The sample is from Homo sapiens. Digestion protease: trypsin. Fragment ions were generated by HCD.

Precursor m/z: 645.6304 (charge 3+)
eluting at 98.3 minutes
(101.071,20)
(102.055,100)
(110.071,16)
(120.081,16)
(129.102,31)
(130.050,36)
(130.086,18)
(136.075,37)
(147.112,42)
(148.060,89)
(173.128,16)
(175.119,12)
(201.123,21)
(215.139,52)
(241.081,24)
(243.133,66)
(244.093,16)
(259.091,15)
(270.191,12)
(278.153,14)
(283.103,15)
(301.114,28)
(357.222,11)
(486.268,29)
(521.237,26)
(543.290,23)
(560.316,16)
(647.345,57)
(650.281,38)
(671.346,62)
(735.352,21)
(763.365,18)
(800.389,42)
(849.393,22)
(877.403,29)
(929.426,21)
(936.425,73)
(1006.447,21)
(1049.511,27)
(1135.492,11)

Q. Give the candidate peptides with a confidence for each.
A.
1) RLSEGQEEENLENEMK 0.99

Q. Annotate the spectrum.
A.
101.071 imm. Q
102.055 imm. E
129.102 y1-H2O
130.086 y1-NH3
147.112 y1
270.191 b2
278.153 y2
357.222 b3
486.268 b4
521.237 y4
543.290 b5
650.281 y5
671.346 b6
763.365 y6
800.389 b7
877.403 y7
929.426 b8
1006.447 y8
1135.492 y9

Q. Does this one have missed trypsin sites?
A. 1, located after R1.

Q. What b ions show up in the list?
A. b2, b3, b4, b5, b6, b7 and b8.

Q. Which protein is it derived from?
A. Rab GTPase-binding effector protein 1 (RABEP1, Q15276), residues 160 to 175.